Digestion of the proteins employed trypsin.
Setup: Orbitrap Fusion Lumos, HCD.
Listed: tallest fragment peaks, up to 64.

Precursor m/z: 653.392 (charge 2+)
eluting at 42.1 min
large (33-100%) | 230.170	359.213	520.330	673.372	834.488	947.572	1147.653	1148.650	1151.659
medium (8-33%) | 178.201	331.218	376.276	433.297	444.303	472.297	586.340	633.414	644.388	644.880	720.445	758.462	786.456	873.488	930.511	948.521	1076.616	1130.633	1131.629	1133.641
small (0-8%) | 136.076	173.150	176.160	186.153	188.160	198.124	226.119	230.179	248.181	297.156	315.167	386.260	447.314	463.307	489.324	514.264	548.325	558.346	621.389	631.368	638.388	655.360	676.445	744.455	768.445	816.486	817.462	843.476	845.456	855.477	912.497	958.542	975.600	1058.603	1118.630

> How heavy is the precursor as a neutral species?
1304.769 Da; that is (m/z − 1.00728) times 2.

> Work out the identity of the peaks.
376.276 y1; 433.297 y2; 520.330 y3; 633.414 y4; 720.445 y5; 834.488 y6; 947.572 y7; 359.213 b1; 472.297 b2; 586.340 b3; 673.372 b4; 786.456 b5; 873.488 b6; 930.511 b7; 816.486 y6-18; 817.462 y6-17; 655.360 b4-18; 768.445 b5-18; 855.477 b6-18; 912.497 b7-18; 331.218 a1; 444.303 a2; 558.346 a3; 758.462 a5; 644.388 prec-18^2; 644.880 prec-17^2; 297.156 int(INS-18); 315.167 int(INS); 230.170 intact tag

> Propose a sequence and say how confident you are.
(+229.16)-EINSLSGK(+229.16)
Estimated probability: 0.99

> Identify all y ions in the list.
y1, y2, y3, y4, y5, y6 and y7.